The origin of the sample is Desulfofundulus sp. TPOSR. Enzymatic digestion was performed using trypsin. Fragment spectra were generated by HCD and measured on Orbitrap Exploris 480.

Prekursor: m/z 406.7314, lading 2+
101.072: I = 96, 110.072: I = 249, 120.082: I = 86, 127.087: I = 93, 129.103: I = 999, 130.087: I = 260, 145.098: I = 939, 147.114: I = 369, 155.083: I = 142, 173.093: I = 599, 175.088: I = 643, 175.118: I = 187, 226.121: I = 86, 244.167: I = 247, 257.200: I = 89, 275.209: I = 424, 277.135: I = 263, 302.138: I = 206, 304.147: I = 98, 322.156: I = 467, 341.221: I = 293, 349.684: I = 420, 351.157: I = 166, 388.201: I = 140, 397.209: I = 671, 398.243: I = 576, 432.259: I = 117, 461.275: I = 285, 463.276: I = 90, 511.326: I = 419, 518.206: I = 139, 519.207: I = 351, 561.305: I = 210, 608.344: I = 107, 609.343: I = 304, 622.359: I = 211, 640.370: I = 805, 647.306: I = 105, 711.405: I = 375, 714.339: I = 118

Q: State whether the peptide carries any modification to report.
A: No modification to report.

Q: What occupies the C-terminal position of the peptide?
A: Lysine (K)

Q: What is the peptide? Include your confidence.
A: TAEIGPPK (99%)

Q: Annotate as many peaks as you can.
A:
129.103: y1-18
130.087: y1-17
145.098: a2
147.114: y1
155.083: b2-18
173.093: b2
244.167: y2
302.138: b3
341.221: y3
397.209: b4-18
398.243: y4
511.326: y5
622.359: y6-18
640.370: y6
711.405: y7

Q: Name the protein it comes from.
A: Methylenetetrahydrofolate reductase (GFC01_12515, A0A6N7ISN0, Desulfofundulus thermobenzoicus), residues 19 to 26 (other genes whose proteins hold it: 1).

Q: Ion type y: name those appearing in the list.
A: y1, y2, y3, y4, y5, y6 and y7.

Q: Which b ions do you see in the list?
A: b2 and b3.

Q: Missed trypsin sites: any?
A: It has none.